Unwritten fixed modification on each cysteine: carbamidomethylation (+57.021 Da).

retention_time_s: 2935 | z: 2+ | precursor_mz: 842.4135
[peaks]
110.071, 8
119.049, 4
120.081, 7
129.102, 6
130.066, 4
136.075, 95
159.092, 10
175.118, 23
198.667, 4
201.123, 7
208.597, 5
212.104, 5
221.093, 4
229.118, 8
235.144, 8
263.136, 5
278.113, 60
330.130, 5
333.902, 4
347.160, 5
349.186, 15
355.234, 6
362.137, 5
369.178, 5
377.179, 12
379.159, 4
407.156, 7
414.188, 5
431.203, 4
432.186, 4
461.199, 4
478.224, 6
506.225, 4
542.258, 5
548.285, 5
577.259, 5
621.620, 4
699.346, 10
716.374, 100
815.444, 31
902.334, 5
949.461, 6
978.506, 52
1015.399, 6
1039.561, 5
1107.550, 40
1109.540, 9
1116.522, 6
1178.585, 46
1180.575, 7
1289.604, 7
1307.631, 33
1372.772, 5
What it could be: {"GGYVEAEYVPAMLER": 0.90}
Modifications: none; Formula: C75H114N18O24S; Calculated monoisotopic mass: 1682.7974 Da; Precursor mass error: +8.9 ppm; Share of listed intensity explained: 77%; Bonds covered: 9 of 14; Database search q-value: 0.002; Measured neutral mass: 1682.812 Da
Ion assignments:
| m/z | ion |
|---|---|
| 175.118 | y1 |
| 548.285 | y4 |
| 716.374 | y6 |
| 815.444 | y7 |
| 978.506 | y8 |
| 1107.550 | y9 |
| 1178.585 | y10 |
| 1307.631 | y11 |
| 278.113 | b3 |
| 377.179 | b4 |
| 506.225 | b5 |
| 577.259 | b6 |
| 699.346 | y6-NH3 |
| 1289.604 | y11-H2O |
| 349.186 | a4 |
| 201.123 | int VE-CO |
| 221.093 | int GY |
| 229.118 | int VE |
| 235.144 | int YV-CO |
| 263.136 | int YV |
| 330.130 | int EAE |
| 136.075 | imm(Y) |

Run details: Digestion of the proteins employed trypsin. Fragmentation was carried out by HCD, with Q Exactive as the instrument.